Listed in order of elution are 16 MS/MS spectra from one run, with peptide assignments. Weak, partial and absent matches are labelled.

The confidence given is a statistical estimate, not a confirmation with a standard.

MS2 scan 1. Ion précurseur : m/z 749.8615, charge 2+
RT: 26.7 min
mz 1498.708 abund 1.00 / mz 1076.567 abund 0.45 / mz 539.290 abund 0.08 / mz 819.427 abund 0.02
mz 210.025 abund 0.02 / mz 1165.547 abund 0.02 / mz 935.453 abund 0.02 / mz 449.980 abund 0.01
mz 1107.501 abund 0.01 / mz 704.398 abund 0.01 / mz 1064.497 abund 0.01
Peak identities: 1064.497 y11, 1165.547 y12, 935.453 b9, 1107.501 b11, 1498.708 parent
Putative peptide: VAYTEGSARGDTSGK
Match probability: 0.90
Molecular formula: C61H99N19O25
Backbone bonds with an ion: 4 of 14
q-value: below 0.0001

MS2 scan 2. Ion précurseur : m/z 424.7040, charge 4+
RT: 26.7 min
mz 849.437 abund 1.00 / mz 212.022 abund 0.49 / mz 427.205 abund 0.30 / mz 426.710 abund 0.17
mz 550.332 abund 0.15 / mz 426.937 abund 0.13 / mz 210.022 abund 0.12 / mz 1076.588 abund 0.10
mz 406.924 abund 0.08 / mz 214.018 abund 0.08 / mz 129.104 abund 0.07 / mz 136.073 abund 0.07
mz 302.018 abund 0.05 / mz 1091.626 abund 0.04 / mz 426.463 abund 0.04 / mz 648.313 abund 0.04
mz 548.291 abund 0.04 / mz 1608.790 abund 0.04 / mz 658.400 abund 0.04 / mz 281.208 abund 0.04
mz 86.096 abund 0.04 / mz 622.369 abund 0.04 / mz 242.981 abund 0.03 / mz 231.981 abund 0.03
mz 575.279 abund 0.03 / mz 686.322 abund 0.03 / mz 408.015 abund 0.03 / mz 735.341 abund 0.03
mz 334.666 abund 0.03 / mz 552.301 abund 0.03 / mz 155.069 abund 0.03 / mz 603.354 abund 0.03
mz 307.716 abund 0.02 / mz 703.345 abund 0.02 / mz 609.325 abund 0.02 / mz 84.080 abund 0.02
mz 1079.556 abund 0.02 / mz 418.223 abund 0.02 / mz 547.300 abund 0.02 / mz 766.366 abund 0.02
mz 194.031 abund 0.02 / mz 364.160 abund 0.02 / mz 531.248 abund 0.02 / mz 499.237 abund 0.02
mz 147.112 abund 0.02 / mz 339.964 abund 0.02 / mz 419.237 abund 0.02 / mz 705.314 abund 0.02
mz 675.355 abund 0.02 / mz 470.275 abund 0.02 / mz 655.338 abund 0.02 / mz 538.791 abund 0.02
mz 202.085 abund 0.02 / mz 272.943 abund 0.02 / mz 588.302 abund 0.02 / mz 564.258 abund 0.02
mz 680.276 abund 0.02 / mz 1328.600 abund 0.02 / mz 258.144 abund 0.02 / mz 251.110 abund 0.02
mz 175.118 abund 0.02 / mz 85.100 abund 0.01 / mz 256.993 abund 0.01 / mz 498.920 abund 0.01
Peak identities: 147.112 y1, 552.301 y4, 609.325 y5, 427.205 y7^2+, 498.920 y12^3+, 1608.790 y13, 202.085 b2, 129.104 y1-H2O, 258.144 y2-H2O, 86.096 Imm-L/I, 136.073 Imm-Y
Putative peptide: SNNDQKRDEGYIEK
Match probability: 0.90
Molecular formula: C69H110N22O28
Backbone bonds with an ion: 6 of 13
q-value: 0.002

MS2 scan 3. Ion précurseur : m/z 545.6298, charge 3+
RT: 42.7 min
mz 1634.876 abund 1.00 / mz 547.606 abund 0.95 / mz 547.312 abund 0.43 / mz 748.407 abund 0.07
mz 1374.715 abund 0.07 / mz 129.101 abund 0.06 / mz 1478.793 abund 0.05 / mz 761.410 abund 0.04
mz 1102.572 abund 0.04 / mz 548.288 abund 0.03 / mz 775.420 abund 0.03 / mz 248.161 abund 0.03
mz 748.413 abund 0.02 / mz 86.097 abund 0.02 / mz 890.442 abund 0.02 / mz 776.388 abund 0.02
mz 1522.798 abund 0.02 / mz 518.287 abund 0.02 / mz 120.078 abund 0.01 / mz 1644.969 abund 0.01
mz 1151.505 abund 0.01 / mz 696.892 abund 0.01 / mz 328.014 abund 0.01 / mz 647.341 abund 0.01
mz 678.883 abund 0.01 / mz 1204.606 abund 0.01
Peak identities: 518.287 y4, 647.341 y5, 776.388 y6, 1102.572 y9, 1374.715 y12, 761.410 y13^2+, 1634.876 parent, 86.097 Imm-L/I, 120.078 Imm-F
Putative peptide: LFGSKPTKEEIETR
Match probability: 0.90
Molecular formula: C72H119N19O24
Backbone bonds with an ion: 6 of 13
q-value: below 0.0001

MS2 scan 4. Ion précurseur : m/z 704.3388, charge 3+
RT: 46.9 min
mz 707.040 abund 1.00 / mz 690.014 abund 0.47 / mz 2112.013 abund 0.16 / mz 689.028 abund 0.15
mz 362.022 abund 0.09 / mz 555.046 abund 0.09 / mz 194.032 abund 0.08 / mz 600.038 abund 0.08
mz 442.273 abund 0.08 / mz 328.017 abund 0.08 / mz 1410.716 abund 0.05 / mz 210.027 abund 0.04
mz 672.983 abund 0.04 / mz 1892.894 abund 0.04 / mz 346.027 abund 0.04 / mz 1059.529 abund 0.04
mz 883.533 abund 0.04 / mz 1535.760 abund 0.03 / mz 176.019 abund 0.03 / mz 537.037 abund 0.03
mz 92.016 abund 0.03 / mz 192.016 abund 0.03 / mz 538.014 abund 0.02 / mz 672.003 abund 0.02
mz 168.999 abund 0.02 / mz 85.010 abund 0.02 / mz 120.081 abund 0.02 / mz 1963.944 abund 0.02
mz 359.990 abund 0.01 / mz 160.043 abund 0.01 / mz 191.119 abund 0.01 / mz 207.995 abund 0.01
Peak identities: 1059.529 y9, 1535.760 y13, 1892.894 y17, 1963.944 y18, 191.119 a2, 120.081 Imm-F
Putative peptide: FAGGENPIEHPAVKEAC[Carbamidomethyl]ER
Match probability: 0.60

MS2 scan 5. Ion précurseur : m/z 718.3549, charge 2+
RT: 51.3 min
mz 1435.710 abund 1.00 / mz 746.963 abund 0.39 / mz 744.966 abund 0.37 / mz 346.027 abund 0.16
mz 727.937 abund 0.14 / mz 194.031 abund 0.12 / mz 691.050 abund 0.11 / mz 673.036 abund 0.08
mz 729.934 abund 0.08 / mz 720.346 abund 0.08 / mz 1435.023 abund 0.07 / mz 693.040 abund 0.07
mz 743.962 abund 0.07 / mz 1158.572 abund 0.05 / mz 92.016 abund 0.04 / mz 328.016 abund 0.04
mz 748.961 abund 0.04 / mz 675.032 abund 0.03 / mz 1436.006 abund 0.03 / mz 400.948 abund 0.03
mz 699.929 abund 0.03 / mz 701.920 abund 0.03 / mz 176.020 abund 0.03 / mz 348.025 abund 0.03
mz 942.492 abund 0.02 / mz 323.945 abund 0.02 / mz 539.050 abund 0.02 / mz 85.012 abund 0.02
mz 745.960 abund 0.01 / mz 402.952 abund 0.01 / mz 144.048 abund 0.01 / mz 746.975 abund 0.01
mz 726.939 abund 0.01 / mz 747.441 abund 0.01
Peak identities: 942.492 b8, 1158.572 b10, 1435.710 parent
Putative peptide: ATREELLESEMK
Match probability: 0.60

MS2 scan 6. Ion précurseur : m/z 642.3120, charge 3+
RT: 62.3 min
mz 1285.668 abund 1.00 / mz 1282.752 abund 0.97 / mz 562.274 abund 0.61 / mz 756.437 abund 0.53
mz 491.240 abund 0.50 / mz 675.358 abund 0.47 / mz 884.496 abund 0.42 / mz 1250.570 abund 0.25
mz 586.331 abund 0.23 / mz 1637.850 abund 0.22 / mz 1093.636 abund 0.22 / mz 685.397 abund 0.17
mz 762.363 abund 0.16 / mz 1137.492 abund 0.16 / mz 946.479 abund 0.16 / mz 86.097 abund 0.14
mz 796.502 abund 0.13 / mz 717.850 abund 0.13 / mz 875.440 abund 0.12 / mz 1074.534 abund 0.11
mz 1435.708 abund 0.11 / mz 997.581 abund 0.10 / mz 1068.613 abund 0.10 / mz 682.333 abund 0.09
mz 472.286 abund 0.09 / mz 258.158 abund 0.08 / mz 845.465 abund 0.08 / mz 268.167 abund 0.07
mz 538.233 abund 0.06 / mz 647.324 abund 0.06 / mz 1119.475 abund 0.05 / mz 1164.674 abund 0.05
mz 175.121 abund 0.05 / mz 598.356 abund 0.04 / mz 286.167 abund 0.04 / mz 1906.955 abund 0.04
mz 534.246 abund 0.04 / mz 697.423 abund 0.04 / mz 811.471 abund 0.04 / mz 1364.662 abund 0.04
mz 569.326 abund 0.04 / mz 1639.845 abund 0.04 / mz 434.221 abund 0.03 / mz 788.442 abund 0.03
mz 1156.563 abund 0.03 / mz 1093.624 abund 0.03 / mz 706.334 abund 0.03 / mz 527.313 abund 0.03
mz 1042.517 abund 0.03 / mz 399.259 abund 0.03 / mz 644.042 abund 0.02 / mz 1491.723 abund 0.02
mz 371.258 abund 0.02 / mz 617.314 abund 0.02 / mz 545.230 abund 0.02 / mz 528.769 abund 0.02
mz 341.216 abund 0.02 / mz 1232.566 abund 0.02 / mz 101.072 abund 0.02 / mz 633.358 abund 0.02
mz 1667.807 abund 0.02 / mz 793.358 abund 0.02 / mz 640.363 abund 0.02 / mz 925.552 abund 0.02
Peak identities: 175.121 y1, 434.221 y4, 491.240 y5, 562.274 y6, 675.358 y7, 788.442 y8, 845.465 y9, 538.233 b4, 706.334 b6, 793.358 b7, 1137.492 b11, 1250.570 b12, 1491.723 b15, 1119.475 b11-H2O, 1232.566 b12-H2O, 86.097 Imm-L/I, 101.072 Imm-Q
Putative peptide: VYM[Oxidation]QPASEGTGIIAGGAMR
Match probability: 0.99
Molecular formula: C81H133N23O27S2
Backbone bonds with an ion: 10 of 18
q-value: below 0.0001

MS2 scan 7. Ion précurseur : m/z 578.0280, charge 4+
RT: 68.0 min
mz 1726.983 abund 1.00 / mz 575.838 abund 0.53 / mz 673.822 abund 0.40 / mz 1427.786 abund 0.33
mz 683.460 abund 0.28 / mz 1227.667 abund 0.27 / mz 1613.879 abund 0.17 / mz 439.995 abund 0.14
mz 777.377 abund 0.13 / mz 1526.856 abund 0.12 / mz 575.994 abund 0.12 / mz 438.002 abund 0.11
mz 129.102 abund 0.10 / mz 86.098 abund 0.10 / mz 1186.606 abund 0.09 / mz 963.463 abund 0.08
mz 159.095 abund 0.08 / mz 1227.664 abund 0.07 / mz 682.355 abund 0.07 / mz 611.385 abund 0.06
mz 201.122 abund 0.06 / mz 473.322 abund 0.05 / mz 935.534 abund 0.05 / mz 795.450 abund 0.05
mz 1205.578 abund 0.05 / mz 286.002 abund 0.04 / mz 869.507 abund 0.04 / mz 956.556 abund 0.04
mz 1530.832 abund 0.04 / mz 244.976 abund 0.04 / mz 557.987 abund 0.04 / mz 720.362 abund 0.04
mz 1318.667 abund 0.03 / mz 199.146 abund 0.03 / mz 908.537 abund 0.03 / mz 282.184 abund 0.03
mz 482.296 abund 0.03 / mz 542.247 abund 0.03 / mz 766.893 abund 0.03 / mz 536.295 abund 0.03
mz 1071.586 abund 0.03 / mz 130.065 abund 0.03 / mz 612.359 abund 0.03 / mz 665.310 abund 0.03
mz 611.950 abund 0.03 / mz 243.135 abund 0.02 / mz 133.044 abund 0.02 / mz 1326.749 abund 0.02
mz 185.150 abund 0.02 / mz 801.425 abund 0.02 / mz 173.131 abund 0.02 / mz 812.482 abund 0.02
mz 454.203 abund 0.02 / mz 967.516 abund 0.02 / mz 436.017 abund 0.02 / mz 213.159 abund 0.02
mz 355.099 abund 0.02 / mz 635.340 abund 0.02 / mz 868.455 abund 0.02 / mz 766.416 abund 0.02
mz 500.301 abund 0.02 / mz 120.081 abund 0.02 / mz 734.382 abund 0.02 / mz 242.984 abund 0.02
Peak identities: 473.322 y4, 683.460 y6, 956.556 y9, 1071.586 y10, 536.295 y10^2+, 1186.606 y11, 673.822 y12^2+, 720.362 b6, 777.377 b7, 963.463 b8, 665.310 y12-NH3^2+, 86.098 Imm-L/I, 120.081 Imm-F, 133.044 Imm-C(cam), 159.095 Imm-W
Putative peptide: IKEDSFGWC[Carbamidomethyl]DDSGEPIGLKR
Match probability: 0.90
Molecular formula: C100H153N27O34S
Backbone bonds with an ion: 8 of 19
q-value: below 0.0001

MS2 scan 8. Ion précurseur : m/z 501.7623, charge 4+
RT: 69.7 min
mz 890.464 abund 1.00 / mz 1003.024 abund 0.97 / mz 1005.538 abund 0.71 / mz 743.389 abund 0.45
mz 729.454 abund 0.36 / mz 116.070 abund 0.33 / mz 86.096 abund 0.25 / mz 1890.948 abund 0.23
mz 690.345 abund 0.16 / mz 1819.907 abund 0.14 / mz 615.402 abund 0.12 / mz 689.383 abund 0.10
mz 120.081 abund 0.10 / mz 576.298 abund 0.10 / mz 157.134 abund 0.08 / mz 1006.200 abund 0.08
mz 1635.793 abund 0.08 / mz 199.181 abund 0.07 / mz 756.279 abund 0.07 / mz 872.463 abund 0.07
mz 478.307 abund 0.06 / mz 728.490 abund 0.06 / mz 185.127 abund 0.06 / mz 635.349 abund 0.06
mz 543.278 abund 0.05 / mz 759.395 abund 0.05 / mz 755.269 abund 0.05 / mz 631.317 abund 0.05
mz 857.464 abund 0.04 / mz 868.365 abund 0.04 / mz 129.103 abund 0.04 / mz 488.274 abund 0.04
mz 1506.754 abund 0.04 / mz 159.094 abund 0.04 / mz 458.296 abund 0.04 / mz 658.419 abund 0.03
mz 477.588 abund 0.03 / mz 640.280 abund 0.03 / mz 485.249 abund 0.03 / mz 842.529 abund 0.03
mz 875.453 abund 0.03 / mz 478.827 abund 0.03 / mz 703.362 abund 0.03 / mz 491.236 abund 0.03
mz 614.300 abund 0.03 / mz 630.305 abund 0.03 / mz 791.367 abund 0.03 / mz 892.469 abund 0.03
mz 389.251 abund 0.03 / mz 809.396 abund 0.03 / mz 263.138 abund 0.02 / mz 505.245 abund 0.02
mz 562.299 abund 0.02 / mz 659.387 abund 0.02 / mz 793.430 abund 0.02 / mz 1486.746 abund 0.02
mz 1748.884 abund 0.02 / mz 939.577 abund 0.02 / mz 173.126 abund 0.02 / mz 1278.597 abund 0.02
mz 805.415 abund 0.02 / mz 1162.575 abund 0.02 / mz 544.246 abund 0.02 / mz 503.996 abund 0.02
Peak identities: 576.298 y5, 689.383 y6, 875.453 y7, 1162.575 y10, 703.362 y12^2+, 1506.754 y13, 1635.793 y14, 1748.884 y15, 1819.907 y16, 1890.948 y17, 185.127 b2, 129.103 y1-H2O, 857.464 y7-H2O, 630.305 y11-H2O^2+, 809.396 y14-H2O^2+, 157.134 a2, 86.096 Imm-L/I, 159.094 Imm-W
Putative peptide: LAALETKDASEWLDKADK
Match probability: 0.50
Lower-ranked matches: IAALETKDASEWLDKADK, 0.50

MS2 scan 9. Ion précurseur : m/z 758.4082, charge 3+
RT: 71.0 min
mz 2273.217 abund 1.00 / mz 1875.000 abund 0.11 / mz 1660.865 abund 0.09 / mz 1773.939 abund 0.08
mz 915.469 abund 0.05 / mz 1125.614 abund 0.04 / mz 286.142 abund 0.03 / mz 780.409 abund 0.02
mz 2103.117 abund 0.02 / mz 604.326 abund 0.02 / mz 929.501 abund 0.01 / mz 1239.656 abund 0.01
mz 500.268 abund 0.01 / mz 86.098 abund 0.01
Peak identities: 929.501 y8, 780.409 y14^2+, 1660.865 y15, 1773.939 y16, 1875.000 y17, 2103.117 y19, 286.142 b3, 500.268 b5, 2273.217 parent, 86.098 Imm-L/I
Putative peptide: GLDITLTTTAKNDDEGRALLR
Match probability: 0.90
Molecular formula: C95H165N29O35
Backbone bonds with an ion: 7 of 20
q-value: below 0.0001

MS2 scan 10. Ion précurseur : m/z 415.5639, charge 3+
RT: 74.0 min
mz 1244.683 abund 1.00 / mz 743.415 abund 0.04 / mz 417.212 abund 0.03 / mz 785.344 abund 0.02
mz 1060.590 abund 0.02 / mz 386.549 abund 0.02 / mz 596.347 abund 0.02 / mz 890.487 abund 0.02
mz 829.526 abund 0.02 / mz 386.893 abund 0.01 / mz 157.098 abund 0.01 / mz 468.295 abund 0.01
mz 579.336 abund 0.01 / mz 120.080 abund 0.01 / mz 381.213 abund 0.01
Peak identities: 468.295 y4, 596.347 y5, 743.415 y6, 890.487 y7, 1060.590 y9, 579.336 y10^2+, 157.098 a2, 1244.683 parent, 120.080 Imm-F
Putative peptide: SPVAFFQHLAK
Match probability: 0.90
Molecular formula: C60H89N15O14
Backbone bonds with an ion: 6 of 10
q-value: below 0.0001

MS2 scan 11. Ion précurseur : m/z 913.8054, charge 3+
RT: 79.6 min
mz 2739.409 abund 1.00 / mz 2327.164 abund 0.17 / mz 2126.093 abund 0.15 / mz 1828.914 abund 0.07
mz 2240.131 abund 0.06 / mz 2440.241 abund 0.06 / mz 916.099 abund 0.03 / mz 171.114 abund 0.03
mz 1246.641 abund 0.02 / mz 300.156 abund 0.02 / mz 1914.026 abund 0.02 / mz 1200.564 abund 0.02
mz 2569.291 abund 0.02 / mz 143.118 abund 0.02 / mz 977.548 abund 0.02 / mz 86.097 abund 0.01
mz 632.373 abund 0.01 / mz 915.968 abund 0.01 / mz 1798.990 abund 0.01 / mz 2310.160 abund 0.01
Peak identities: 1798.990 y15, 1914.026 y16, 2126.093 y18, 2240.131 y19, 2327.164 y20, 2440.241 y21, 2569.291 y22, 171.114 b2, 300.156 b3, 2310.160 y20-NH3, 143.118 a2, 2739.409 parent, 86.097 Imm-L/I
Putative peptide: GLELSNPDDENIRPMREGIELTLK
Match probability: 0.90
Molecular formula: C116H195N33O41S
Backbone bonds with an ion: 7 of 23
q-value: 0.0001

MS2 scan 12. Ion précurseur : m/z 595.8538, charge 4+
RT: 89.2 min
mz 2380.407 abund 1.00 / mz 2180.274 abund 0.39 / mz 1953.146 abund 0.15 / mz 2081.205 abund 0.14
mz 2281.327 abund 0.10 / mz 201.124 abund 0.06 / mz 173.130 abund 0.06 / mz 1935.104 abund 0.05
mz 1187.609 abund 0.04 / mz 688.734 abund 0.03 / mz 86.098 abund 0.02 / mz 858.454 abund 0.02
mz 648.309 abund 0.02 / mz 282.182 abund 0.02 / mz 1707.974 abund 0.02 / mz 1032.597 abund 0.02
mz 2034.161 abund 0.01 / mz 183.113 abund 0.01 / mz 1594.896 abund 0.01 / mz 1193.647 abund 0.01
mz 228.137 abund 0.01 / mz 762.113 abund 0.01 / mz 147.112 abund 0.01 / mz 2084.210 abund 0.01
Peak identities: 147.112 y1, 1953.146 y17, 2081.205 y18, 2180.274 y19, 2281.327 y20, 201.124 b2, 1032.597 y18-NH3^2+, 183.113 b2-H2O, 282.182 b3-H2O, 173.130 a2, 86.098 Imm-L/I
Putative peptide: VTVQSLEVVRVDAERNLLLVK
Match probability: 0.90
Molecular formula: C105H186N30O32
Backbone bonds with an ion: 5 of 20
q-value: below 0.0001

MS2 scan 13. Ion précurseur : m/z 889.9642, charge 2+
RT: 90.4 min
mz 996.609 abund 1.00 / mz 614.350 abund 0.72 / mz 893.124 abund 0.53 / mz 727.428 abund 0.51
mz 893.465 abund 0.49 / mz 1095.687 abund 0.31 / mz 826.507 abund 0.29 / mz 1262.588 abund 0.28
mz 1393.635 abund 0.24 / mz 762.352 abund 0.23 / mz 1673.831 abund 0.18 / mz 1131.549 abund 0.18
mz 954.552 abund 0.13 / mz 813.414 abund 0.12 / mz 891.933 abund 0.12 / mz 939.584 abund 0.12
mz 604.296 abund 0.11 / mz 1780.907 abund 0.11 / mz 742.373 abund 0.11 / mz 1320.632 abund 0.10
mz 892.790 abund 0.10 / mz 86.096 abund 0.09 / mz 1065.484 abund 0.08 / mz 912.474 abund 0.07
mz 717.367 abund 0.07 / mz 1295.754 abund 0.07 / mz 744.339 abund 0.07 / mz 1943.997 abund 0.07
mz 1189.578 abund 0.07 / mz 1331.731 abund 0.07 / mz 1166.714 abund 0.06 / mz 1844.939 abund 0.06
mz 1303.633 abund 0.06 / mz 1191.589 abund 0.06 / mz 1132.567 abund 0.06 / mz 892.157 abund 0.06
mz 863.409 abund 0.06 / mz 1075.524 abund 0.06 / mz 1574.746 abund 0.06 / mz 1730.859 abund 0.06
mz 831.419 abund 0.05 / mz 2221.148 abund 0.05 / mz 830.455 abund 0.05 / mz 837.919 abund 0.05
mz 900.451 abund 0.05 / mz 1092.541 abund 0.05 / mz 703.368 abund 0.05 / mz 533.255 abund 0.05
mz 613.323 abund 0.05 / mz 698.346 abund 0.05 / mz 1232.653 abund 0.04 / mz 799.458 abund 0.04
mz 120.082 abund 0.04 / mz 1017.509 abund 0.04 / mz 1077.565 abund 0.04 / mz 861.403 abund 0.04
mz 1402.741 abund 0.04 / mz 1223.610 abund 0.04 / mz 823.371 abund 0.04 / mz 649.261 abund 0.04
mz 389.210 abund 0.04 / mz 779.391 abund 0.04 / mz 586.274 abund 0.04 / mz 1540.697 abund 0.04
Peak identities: 614.350 y6, 727.428 y7, 954.552 y10, 1232.653 y12, 1331.731 y13, 1402.741 y14, 86.096 Imm-L/I, 120.082 Imm-F
Putative peptide: SAAFAVDYGVAIAEGPLK
Match probability: 0.85
Molecular formula: C82H127N19O25
Backbone bonds with an ion: 6 of 17
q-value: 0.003

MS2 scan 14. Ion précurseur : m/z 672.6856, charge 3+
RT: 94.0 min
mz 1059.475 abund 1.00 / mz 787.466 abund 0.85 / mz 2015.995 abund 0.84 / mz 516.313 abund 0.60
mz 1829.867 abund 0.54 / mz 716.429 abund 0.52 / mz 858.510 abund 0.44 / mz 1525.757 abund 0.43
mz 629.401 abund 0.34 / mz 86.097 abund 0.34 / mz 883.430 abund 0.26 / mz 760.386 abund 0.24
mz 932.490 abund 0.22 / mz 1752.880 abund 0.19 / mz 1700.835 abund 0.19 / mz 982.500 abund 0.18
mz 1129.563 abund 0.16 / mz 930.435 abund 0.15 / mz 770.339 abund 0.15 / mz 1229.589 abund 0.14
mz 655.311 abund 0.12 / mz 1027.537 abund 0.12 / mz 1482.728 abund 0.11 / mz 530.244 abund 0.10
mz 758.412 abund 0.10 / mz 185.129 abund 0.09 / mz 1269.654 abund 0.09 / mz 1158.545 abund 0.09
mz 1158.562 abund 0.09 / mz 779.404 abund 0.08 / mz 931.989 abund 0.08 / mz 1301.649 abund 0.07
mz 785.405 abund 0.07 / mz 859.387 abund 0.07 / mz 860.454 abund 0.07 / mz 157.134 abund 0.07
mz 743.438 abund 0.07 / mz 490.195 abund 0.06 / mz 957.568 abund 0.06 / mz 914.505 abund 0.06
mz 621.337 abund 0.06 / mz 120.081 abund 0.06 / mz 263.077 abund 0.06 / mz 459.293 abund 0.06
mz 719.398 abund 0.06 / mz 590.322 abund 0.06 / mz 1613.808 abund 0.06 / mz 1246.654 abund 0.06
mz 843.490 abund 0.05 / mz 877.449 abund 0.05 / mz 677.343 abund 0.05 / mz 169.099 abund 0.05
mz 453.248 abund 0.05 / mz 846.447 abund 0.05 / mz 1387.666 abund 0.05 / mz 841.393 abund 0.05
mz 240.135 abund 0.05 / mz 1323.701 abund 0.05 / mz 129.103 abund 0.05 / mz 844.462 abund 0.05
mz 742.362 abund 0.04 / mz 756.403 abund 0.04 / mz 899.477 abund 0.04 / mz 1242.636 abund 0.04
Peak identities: 459.293 y5, 516.313 y6, 629.401 y7, 716.429 y8, 787.466 y9, 858.510 y10, 957.568 y11, 859.387 b8, 930.435 b9, 1059.475 b10, 530.244 b10^2+, 1158.545 b11, 1229.589 b12, 1387.666 b14, 129.103 y1-H2O, 841.393 b8-H2O, 1482.728 b15-H2O, 157.134 int LA-CO, 185.129 int LA, 86.097 Imm-L/I, 120.081 Imm-F
Putative peptide: SFDHSVSVAEVAASIGAGLAK
Match probability: 0.90
Molecular formula: C88H142N24O30
Backbone bonds with an ion: 9 of 20
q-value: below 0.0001

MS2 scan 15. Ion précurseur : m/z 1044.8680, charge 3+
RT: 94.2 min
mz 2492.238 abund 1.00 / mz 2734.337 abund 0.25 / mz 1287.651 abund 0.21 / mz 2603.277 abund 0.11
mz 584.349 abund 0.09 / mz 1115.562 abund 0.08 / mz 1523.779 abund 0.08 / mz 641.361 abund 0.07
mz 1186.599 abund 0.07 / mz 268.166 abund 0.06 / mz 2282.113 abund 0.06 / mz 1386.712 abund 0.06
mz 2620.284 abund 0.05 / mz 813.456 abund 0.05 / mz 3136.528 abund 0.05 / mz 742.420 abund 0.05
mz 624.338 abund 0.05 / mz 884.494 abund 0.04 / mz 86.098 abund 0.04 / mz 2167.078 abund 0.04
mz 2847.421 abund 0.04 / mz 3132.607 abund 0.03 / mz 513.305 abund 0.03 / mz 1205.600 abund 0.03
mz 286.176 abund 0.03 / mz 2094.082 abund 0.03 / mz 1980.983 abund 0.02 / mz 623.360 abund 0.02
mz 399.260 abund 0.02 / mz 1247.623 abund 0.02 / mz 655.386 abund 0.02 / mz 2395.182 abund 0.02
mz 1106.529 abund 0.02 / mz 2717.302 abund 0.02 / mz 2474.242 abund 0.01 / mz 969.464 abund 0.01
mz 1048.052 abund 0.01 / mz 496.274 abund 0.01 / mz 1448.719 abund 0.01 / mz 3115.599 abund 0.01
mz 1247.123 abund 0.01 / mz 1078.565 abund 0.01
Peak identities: 584.349 y5, 655.386 y6, 742.420 y7, 813.456 y8, 884.494 y9, 1115.562 y11, 1186.599 y12, 1287.651 y13, 1386.712 y14, 1523.779 y15, 1980.983 y19, 2167.078 y20, 2282.113 y21, 2395.182 y22, 2492.238 y23, 2620.284 y24, 2734.337 y25, 2847.421 y26, 286.176 b3, 399.260 b4, 513.305 b5, 641.361 b6, 2474.242 y23-H2O, 2603.277 y24-NH3, 2717.302 y25-NH3, 268.166 b3-H2O, 496.274 b5-NH3, 624.338 b6-NH3, 3132.607 parent, 86.098 Imm-L/I
Putative peptide: ATLLNQPIDWTQLDHVTAAC[Carbamidomethyl]AASAPQLAR
Match probability: 0.99
Molecular formula: C136H218N40O43S
Backbone bonds with an ion: 18 of 28
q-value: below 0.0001

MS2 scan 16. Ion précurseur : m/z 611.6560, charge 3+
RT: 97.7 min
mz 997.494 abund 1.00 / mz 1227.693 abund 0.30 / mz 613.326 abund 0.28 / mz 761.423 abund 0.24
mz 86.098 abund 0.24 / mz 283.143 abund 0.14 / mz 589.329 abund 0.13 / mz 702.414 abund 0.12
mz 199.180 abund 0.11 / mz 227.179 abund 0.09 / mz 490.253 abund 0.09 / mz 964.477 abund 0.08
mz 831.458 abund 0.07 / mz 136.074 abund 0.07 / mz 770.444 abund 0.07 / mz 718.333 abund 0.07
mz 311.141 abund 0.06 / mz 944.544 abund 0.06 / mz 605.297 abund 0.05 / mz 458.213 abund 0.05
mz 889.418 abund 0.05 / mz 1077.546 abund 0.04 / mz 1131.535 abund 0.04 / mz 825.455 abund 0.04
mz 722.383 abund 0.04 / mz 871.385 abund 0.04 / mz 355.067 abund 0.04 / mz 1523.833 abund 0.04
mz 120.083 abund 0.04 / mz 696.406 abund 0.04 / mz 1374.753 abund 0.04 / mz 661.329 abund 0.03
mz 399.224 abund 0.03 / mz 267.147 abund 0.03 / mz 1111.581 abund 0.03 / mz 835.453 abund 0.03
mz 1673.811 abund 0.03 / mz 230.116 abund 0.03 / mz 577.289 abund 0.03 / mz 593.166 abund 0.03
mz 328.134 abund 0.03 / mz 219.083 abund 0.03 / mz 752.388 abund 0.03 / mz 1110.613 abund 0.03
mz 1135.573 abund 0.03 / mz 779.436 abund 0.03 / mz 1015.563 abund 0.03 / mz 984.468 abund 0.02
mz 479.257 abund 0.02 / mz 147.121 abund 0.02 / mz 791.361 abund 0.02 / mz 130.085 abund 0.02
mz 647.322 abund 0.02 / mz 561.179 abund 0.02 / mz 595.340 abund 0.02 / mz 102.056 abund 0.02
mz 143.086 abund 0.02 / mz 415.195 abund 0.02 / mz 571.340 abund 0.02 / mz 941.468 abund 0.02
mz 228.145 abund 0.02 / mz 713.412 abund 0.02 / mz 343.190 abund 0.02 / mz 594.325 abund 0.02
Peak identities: 490.253 y4, 589.329 y5, 702.414 y6, 831.458 y7, 944.544 y8, 1015.563 y9, 219.083 b2, 889.418 b10, 1131.535 b12, 871.385 b10-H2O, 984.468 b11-H2O, 86.098 Imm-L/I, 102.056 Imm-E
Putative peptide: SMAGVDGTVALELVSLDR
Match probability: 0.90
Molecular formula: C77H133N21O28S
Backbone bonds with an ion: 7 of 17
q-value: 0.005
Likely also present: LIGDEFAALFK/2 at m/z 612.34, with 399.224 b4, 696.406 y6, 825.455 y7, 997.494 y9

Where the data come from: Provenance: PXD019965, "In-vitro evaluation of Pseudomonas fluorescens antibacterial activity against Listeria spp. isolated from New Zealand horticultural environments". Derived from Pseudomonas fluorescens. Experimental condition: material: cells; medium: BHI broth; time: 24 h growth; extract: whole-cell lysate, tryptic digest. The protein sample was treated with trypsin for digestion. What were the spectra measured on? TripleTOF 6600.